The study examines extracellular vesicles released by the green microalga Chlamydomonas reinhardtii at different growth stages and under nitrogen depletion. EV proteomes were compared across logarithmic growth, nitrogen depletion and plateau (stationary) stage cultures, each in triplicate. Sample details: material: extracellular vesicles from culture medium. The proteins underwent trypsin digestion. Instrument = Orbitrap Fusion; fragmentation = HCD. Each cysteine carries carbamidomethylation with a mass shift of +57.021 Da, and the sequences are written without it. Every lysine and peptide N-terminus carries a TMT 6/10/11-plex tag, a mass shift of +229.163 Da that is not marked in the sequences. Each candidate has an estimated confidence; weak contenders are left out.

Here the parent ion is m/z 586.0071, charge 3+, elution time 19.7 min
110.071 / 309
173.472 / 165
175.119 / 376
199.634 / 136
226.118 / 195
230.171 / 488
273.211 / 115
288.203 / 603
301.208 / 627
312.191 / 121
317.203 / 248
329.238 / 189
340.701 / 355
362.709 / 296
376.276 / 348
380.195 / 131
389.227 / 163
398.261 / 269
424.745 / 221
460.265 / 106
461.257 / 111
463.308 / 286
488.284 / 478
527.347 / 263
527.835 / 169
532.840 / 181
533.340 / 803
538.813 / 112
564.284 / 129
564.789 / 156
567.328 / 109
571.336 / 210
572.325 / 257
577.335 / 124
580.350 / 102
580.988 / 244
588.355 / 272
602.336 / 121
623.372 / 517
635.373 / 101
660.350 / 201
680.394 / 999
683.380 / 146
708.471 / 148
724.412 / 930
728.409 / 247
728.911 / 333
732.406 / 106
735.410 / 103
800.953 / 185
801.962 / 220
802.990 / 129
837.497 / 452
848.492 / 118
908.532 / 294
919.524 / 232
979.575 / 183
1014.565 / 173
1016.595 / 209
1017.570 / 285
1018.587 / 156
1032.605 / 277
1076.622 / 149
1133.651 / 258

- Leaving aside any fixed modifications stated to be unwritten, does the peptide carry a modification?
  None.

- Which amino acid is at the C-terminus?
  R = arginine.

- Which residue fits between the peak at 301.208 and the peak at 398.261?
  Gap 97.053: proline (P), residue mass 97.053.

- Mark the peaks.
  175.119 y1 +R, 288.203 y2 +L, 488.284 y4 +AE, 724.412 y6 +HV, 362.709 y6^2, 837.497 y7 +L, 908.532 y8 +A, 979.575 y9 +A, 1076.622 y10 +P, 538.813 y10^2, 1133.651 y11 +G, 567.328 y11^2, 728.409 y14^2 +PPQ, 301.208 b1 +A, 398.261 b2 +P, 623.372 b4 +PQ, 680.394 b5 +G, 848.492 b7 +PA, 919.524 b8 +A, 1032.605 b9 +L, 273.211 a1, 226.118 internal-PQ, 380.195 internal-PPQG, 110.071 imm(H), 230.171 cleaved tag, 728.911 y14^2 M+1

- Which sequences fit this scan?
  - APPQGPAALHVAELR [firm]

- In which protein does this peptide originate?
  LysM domain-containing protein (CHLRE_17g736100v5, A0A2K3CRE5), residues 3598 to 3612.

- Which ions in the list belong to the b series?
  b1, b2, b4, b5, b7, b8 and b9.

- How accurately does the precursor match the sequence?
  The error is 0.0 ppm, given a calculated m/z of 586.0071.